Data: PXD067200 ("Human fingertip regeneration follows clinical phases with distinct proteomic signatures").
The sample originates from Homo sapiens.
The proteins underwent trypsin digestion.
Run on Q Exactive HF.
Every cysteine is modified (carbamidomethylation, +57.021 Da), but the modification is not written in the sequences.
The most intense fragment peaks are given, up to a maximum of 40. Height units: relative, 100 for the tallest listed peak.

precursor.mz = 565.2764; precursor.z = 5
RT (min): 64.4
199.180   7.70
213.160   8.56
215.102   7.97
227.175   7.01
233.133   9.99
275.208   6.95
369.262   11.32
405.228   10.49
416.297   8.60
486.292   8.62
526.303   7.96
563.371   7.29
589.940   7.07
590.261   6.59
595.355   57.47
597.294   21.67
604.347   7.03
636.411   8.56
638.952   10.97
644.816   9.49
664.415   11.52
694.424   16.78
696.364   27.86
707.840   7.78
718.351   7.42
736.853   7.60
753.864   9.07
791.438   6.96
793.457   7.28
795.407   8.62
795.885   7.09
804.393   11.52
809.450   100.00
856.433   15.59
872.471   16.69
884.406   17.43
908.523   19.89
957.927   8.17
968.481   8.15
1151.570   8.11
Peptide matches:
#1 LVRPEVDVM(+15.99)CTAFHDNEET(+27.99)FLKK | 75%
Neutral mass: 2821.346 Da
Peak labels: 213.160: b2, 215.102: int VD, 275.208: y2, 369.262: b3, 405.228: b7++, 589.940: y14+++, 595.355: b5, 638.952: y15+++, 644.816: y10++, 664.415: y5, 694.424: b6, 718.351: y11++, 753.864: y12++, 791.438: b7-H2O, 793.457: y6, 795.885: y13-NH3++, 804.393: y13++, 809.450: b7, 884.406: y14++, 908.523: b8, 957.927: y15++, 1151.570: y9